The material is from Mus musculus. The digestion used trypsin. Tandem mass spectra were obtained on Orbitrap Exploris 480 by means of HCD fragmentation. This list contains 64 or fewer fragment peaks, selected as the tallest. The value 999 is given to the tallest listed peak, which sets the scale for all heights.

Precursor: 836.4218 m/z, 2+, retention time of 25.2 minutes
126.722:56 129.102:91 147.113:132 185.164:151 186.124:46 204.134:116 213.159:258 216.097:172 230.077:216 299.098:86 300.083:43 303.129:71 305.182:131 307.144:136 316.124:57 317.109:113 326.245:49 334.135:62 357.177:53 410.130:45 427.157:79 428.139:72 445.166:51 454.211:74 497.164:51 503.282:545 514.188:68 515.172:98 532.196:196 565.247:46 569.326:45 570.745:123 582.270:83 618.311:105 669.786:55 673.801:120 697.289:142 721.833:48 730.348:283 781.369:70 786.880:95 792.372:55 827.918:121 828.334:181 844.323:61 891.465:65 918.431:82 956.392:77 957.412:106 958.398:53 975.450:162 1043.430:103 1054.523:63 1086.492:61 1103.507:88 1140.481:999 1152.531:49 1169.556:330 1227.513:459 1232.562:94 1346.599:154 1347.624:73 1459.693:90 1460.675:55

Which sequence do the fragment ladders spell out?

At charge 2+, a precursor m/z of 836.4218 gives a neutral mass of 1670.829 Da.

y ladder as read from the C-terminus, with water plus a proton (19.018) as the base:
y1 147.113: +128.095 = K
y2 204.134: +57.021 = G
y3 305.182: +101.048 = T
y5 503.282: +198.100 = a gap that could be P + T
y6 618.311: +115.029 = D
y7 781.369: +163.058 = Y
y8 918.431: +137.062 = H
y9 975.450: +57.019 = G
y10 1103.507: +128.057 = Q
y11 1232.562: +129.055 = E
y12 1346.599: +114.037 = N
y13 1459.693: +113.094 = L/I
Difference between MH+ and the last y ion: 212.14 = a gap that could be L/I + V

b series, N-terminal residue first, counted from a proton (1.007):
b2 213.159: +212.152 = a gap that could be L/I + V
b3 326.245: +113.086 = L/I
b5 569.326: +243.081 = a gap that could be D + Q, or E + N, or G + W
b? 891.465: +322.139 = a gap that this step does not resolve
b? 1054.523: +163.058 = Y
b? 1169.556: +115.033 = D

That gives {212.152}LNEQGHYD{198.100}TGK; these steps do not settle the rest. Each L may be isoleucine.

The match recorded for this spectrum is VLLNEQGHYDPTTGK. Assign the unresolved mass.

VL weighs 212.152, for the gap of 212.152.
PT weighs 198.100, for the gap of 198.100.
Calculated mass 1670.826 Da; observed 1670.829 Da.

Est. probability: 99%
Explained peaks:
129.102,y1-H2O
147.113,y1
185.164,a2
186.124,y2-H2O
204.134,y2
213.159,b2
305.182,y3
326.245,b3
357.177,internal-LNE
503.282,y5
569.326,b5
618.311,y6
673.801,y12++
721.833,y13-NH3++
730.348,y13++
781.369,y7
786.880,y14++
827.918,parent-NH3++
891.465,b8
918.431,y8
975.450,y9
1054.523,b9
1086.492,y10-NH3
1103.507,y10
1152.531,b10-NH3
1169.556,b10
1232.562,y11
1346.599,y12
1459.693,y13
Looks chimeric with: DNSQSPSQMDQFC(+57.02)K, 2+, precursor 836.34. Ions: b2 230.077, y2 307.144, b3 317.109, b4 445.166, y3 454.211, b5 532.196, y4 582.270, y6 828.334, y7 956.392, y8 1043.430, y9 1140.481, y10 1227.513